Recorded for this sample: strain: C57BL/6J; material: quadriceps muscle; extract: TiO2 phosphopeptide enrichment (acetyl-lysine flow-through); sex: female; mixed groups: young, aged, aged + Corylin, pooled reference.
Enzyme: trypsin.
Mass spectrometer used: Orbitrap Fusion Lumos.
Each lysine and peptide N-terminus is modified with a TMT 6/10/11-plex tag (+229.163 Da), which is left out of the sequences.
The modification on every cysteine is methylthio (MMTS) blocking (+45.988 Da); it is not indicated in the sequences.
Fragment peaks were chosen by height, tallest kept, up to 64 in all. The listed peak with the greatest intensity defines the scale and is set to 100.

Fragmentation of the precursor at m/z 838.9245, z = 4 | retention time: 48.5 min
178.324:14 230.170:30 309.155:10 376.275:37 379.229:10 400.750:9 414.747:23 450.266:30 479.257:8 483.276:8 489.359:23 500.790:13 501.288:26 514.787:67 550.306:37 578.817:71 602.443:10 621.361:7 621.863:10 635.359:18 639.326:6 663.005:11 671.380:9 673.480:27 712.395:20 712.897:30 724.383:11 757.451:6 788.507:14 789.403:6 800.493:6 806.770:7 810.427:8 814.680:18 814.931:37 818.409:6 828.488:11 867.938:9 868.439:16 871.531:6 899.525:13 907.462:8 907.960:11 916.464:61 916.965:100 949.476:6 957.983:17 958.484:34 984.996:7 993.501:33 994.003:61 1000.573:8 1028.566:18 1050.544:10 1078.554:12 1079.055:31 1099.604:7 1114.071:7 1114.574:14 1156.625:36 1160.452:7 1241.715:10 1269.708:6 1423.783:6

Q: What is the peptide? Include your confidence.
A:
#1 RAAAASAAEAGIAT[Phospho]PGTEGERDSDDALLK | 0.99

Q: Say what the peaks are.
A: 230.170 = intact tag, 376.275 = y1, 379.229 = b6++, 414.747 = b7++, 450.266 = b8++, 489.359 = y2, 514.787 = b9++, 550.306 = b10++, 578.817 = b11++, 602.443 = y3, 635.359 = b12++, 673.480 = y4, 712.395 = b14-H3PO4++, 712.897 = b14-H3PO4++ iso1, 724.383 = y11++, 757.451 = b6, 788.507 = y5, 800.493 = a7, 828.488 = b7, 867.938 = y14++, 868.439 = y14++ iso1, 871.531 = a8, 899.525 = b8, 907.462 = y15-H2O++, 907.960 = y15-H2O++ iso1, 916.464 = y15++, 916.965 = y15++ iso1, 957.983 = y16-H3PO4++, 958.484 = y16-H3PO4++ iso1, 993.501 = y17-H3PO4++, 994.003 = y17-H3PO4++ iso1, 1000.573 = a9, 1028.566 = b9, 1078.554 = y19-H3PO4++, 1099.604 = b10, 1114.071 = y20-H3PO4++, 1114.574 = y20-H3PO4++ iso1, 1156.625 = b11, 1241.715 = a12, 1269.708 = b12, 1423.783 = b14-H3PO4

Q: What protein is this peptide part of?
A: Isoform Rpn10B of 26S proteasome non-ATPase regulatory subunit 4 (Psmd4, O35226-2), residues 237 to 265; it is shared, with other genes numbering 2.

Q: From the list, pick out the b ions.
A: b6, b7, b8, b9, b10, b11 and b12.

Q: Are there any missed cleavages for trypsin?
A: Missed after R1 and R21; count 2.

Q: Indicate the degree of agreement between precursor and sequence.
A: m/z (calc) = 838.9251; error = -0.7 ppm.